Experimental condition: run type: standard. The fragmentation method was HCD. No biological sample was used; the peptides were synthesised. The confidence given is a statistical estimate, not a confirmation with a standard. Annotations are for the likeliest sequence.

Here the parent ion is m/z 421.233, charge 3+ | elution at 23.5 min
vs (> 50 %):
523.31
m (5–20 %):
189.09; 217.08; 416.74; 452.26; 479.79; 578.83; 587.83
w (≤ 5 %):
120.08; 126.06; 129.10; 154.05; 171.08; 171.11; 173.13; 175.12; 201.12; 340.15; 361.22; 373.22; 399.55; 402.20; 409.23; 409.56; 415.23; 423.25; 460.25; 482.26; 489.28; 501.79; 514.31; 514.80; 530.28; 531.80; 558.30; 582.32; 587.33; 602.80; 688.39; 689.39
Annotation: y9++ at 523.31; a2 at 189.09; b2 at 217.08; y10++ at 587.83; y8++ at 479.79; y10-H2O++ at 578.83; y4 at 489.28; y3 at 361.22; y1 at 175.12; y9-NH3++ at 514.80; y7++ at 423.25; parent-H2O+++ at 415.23; SI-CO internal at 173.13; y9-H2O++ at 514.31; y6 at 689.39; SI internal at 201.12
Ranked matches:
  SESIRSLQSVR (confidence 99%)
Stretches of unproven order: S6-L7, S9-V10